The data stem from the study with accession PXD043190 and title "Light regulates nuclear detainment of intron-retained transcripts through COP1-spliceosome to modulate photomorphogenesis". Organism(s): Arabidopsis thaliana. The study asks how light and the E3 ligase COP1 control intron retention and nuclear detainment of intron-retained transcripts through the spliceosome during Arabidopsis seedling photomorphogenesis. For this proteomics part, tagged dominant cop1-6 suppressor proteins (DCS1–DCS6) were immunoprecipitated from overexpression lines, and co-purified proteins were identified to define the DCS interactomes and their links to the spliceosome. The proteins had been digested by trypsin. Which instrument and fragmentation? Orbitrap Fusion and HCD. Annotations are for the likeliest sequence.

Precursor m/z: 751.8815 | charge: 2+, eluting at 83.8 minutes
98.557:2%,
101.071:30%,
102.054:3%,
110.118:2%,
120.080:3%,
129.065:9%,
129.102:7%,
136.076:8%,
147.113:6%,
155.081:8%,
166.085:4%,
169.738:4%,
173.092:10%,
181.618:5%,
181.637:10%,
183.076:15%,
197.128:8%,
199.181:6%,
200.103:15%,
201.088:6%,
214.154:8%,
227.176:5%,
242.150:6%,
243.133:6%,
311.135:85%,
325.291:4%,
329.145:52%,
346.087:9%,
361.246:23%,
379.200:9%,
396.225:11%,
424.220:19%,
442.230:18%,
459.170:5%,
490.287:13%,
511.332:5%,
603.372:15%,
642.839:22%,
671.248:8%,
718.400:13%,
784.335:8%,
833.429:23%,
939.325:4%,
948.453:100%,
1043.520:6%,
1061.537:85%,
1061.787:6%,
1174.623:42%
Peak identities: 147.11: y1 | 361.25: y3 | 490.29: y4 | 603.37: y5 | 718.40: y6 | 833.43: y7 | 948.45: y8 | 1061.54: y9 | 1174.62: y10 | 201.09: b2 | 329.15: b3 | 442.23: b4 | 129.10: y1-H2O | 1043.52: y9-H2O | 642.84: y11-H2O²⁺ | 183.08: b2-H2O | 311.14: b3-H2O | 424.22: b4-H2O | 102.05: a1 | 173.09: a2 | 199.18: internal LI-CO | 200.10: internal AQ | 214.15: internal QL-CO | 227.18: internal LI | 242.15: internal QL | 243.13: internal LE | 346.09: internal DDD | 459.17: internal IDDD | 101.07: imm(Q)
Best hit: EAQLIDDDLETLK
ID confidence: confident, 99%
Lower-ranked matches: none
Mods: none
Chemical formula: C64H107N15O26
Theoretical neutral mass: 1501.7512 Da
Precursor mass error: -1.8 ppm
Share of listed intensity explained: 85%
Cleavages seen: 10 of 12
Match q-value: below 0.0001